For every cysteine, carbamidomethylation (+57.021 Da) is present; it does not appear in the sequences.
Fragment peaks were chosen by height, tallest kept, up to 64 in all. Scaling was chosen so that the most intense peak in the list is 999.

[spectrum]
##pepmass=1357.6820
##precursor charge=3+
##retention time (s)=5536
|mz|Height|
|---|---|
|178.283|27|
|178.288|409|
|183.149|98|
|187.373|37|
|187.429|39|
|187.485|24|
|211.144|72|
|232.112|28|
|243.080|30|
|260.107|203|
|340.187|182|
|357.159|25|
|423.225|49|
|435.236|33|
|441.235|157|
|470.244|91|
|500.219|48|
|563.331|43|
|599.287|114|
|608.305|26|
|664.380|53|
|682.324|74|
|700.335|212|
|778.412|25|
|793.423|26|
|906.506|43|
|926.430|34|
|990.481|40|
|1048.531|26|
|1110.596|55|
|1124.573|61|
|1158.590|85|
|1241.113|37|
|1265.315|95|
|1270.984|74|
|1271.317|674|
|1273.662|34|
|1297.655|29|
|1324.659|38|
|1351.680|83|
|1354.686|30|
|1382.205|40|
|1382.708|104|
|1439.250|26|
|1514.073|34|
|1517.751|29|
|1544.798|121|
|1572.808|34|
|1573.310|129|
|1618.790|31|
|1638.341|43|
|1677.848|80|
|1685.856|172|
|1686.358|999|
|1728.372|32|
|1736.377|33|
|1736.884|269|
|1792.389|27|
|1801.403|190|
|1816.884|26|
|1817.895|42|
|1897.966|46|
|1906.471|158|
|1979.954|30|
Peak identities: y30^2 (1686.358), y34^3 (1271.317), y31^2 (1736.884), b6 (700.335), b2 (260.107), y32^2 (1801.403), internal-PIE (340.187), y34^2 (1906.471), internal-PIET (441.235), y28^2 (1573.310), y27^2 (1544.798), b5 (599.287), y24^2 (1382.708), internal-PI-CO (183.149), b4 (470.244), p-H2O^3 (1351.680), y30-NH3^2 (1677.848), b6-H2O (682.324), internal-PI (211.144), y9 (1110.596), y5 (664.380), internal-CPIE (500.219), y34-NH3^2 (1897.966), y7 (906.506), y4 (563.331), y15 (1817.895), y35^3 (1324.659), y21^2 (1241.113), y10 (1273.662), b15-H2O (1572.808), b8 (926.430), y31-NH3^2 (1728.372), y13 (1618.790), y12 (1517.751), y22^2 (1297.655), a2 (232.112), y32-H2O^2 (1792.389), y25^2 (1439.250), y6 (793.423), internal-PEGPNI (608.305), b3 (357.159)
Putative peptide: VCPIETPEGPNIGLINSLSVYAQTN[Deamidated]EYGFLETPYRK
Est. probability: 80%
Competing matches: VCPIETPEGPNIGLIN[Deamidated]SLSVYAQTNEYGFLETPYRK, probability 10%
Source protein: DNA-directed RNA polymerase subunit beta (rpoB, P0A8V4) | Protein positions: 558-593 | Organism: Escherichia coli

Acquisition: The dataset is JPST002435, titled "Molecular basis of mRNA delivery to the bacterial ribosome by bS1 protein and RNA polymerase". Taxonomy: Escherichia coli. Sample details: fraction: peptide SEC fraction 5. Enzymatic digestion was performed using trypsin. Note that the data were acquired on Orbitrap Fusion Lumos with HCD fragmentation.